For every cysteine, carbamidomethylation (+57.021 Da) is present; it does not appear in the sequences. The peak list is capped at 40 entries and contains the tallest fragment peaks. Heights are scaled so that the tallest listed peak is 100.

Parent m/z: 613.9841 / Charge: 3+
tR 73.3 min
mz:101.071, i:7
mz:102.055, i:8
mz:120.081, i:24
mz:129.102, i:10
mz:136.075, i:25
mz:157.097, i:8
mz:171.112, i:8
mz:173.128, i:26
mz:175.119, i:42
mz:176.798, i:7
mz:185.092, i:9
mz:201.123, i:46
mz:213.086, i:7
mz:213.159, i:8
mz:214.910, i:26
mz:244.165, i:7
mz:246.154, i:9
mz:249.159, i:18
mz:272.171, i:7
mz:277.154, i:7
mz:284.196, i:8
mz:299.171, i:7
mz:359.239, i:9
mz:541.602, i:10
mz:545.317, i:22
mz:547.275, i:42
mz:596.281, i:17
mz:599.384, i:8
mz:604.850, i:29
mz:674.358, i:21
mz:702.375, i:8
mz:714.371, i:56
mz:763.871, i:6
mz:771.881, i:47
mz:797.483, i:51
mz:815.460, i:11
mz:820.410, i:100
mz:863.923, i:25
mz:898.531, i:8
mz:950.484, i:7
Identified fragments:
  175.119 y1
  246.154 y2
  359.239 y3
  545.317 y4
  674.358 y5
  714.371 y12^2
  771.881 y13^2
  820.410 y14^2
  547.275 y14^3
  863.923 y15^2
  201.123 b2
  173.128 a2
  157.097 internal SP-28
  185.092 internal SP
  213.086 internal PD
  101.071 Q immonium
  102.055 E immonium
Putative peptide: ISPDGRPVSEQEWLAR (prob. 0.99)
Monoisotopic mass: 1838.9275 Da | Matched intensity: 60% | Bond coverage: 9 of 15 | Neutral mass: 1838.930 Da | Residues whose order the peaks leave open: G5-Q11

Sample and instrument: Enzymatic digestion was performed using trypsin. Note that the instrument was Q Exactive HF.